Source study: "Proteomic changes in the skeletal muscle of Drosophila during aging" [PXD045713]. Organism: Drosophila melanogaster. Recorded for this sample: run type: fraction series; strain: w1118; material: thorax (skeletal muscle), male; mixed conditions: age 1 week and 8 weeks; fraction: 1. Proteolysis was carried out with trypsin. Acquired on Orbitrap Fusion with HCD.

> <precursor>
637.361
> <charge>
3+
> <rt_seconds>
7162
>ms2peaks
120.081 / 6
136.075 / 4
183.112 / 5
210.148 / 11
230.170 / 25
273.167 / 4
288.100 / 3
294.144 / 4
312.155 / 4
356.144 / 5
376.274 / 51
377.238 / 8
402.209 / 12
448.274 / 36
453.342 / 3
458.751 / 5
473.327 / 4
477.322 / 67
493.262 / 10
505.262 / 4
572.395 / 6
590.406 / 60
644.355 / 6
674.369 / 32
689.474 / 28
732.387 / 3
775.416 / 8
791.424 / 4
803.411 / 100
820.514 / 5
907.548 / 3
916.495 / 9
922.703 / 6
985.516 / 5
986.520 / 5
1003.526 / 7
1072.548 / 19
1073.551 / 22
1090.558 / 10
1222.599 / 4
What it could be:
* (tmt)-FAPEEISSMVLTK(tmt) [99%]
Modified residues: a TMT 6/10/11-plex tag on the N-terminus and a TMT 6/10/11-plex tag on K13 | Explained intensity: 84% | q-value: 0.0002 | Order taken from the database: P3-E4
Peak assignments: 120.08 Imm-F; 230.17 intact tag; 356.14 internal PEE; 376.27 y1; 377.24 b1; 448.27 b2; 477.32 y2; 572.40 y3-H2O; 590.41 y3; 674.37 b4; 689.47 y4; 775.42 a5; 803.41 b5; 820.51 y5; 907.55 y6; 916.50 b6; 985.52 b7-H2O; 986.52 b7-H2O iso1; 1003.53 b7; 1072.55 b8-H2O; 1073.55 b8-H2O iso1; 1090.56 b8